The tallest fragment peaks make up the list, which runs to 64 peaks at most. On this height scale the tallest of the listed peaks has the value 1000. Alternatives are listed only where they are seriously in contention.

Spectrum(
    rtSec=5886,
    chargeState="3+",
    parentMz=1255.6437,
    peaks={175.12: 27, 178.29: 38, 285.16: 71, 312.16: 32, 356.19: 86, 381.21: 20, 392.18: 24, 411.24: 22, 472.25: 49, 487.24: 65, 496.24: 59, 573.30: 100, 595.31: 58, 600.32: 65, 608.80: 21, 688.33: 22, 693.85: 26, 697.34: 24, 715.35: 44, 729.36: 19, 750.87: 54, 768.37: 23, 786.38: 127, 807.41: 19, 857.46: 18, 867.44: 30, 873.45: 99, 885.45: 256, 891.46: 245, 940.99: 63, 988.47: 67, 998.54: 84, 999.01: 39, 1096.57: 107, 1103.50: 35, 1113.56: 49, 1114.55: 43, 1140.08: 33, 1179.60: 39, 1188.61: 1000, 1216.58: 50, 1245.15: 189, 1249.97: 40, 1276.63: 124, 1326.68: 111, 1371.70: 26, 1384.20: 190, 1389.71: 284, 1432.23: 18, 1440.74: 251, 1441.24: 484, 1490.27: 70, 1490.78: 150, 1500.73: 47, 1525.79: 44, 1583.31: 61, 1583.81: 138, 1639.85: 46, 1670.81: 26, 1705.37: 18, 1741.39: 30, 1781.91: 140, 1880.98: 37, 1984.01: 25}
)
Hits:
* GVQAMLDAVIDYLPSPVDVPAINGILDDGKDTPAER - high, 99%
Modifications: none
Chemical formula: C165H266N42O56S
Calculated monoisotopic mass: 3763.8979 Da
Share of listed intensity explained: 96%
Cleavages seen: 26 of 35
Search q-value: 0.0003
Species: Escherichia coli
Measured neutral mass: 3763.909 Da
Order taken from the database: G1-Q3, P16-D18, P20-A21, G24-I25, G29-K30, P33-E35
Fragment matches: 175.12 y1, 285.16 b3, 312.16 PVD internal, 356.19 b4, 381.21 PSPV internal, 392.18 IDY internal, 472.25 y4, 487.24 b5, 496.24 PSPVD internal, 573.30 y5, 595.31 PSPVDV internal, 600.32 b6, 608.80 y11++, 688.33 y6, 693.85 y13++, 697.34 b7-H2O, 715.35 b7, 750.87 y14++, 768.37 b8-H2O, 786.38 b8, 807.41 y15++, 857.46 a9, 867.44 b9-H2O, 873.45 y8, 885.45 b9, 891.46 y17++, 940.99 y18++, 988.47 y9, 998.54 b10, 1096.57 y21++, 1103.50 y10, 1113.56 b11, 1140.08 y22++, 1179.60 y23-H2O++, 1188.61 y23++, 1216.58 y11, 1245.15 y24++, 1249.97 p-NH3+++, 1276.63 b12, 1326.68 y25++, 1371.70 b13-H2O, 1384.20 y26++, 1389.71 b13, 1432.23 y27-NH3++, 1440.74 y27++, 1441.24 y27++ 13C, 1490.27 y28++, 1490.78 y28++ 13C, 1500.73 y14, 1525.79 y29++, 1583.31 y30++, 1583.81 y30++ 13C, 1639.85 y31++, 1705.37 y32++, 1781.91 y17, 1880.98 y18, 1984.01 b19

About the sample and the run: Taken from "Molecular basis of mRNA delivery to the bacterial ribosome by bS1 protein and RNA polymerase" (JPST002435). The sample derives from Escherichia coli. The study examines how the 30S ribosomal subunit is recruited to mRNAs by ribosomal protein bS1 and RNA polymerase, combining cryo-EM, single-molecule fluorescence and whole-cell cross-linking mass spectrometry. These runs are peptide size-exclusion fractions of one cross-linked E. coli sample enriched by RNA polymerase (RpoB) pull-down, each injected once or twice. Sample details: fraction: peptide SEC fraction 5. Proteolysis was carried out with trypsin. The fragmentation method was HCD, and the measurements were made on Orbitrap Fusion Lumos.